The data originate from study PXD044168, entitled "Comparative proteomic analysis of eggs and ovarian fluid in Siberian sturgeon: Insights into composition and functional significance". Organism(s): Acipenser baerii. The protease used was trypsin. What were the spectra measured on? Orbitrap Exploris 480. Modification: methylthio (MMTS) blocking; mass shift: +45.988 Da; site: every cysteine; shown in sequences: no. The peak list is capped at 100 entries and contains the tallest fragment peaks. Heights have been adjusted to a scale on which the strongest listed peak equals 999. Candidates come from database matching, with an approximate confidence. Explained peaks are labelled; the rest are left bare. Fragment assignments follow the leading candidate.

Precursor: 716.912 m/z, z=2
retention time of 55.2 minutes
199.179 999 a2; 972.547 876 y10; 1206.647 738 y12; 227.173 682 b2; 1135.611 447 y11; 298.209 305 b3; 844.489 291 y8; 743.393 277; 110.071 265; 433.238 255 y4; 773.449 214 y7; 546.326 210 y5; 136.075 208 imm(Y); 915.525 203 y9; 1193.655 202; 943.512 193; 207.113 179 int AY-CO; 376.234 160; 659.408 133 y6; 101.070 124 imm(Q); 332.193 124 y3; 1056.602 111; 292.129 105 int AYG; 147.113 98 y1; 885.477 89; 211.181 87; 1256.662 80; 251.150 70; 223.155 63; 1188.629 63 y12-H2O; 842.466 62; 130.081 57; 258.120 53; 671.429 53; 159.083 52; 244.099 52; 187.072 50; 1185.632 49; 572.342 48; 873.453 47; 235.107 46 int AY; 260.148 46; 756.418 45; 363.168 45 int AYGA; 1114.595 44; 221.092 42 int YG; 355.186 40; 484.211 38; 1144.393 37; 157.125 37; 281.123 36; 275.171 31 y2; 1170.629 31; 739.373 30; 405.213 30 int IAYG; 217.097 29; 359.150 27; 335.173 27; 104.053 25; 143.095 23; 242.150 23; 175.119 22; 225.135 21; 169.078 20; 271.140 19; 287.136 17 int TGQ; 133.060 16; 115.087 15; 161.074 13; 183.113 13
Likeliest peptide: LIAYGAANLLTGQK, confident
Mods: none
Formula: C65H109N17O19
Matched intensity: 70%
Cleavages seen: 12 of 13
Precursor neutral mass: 1431.809 Da
Order not fixed by the main ion series: none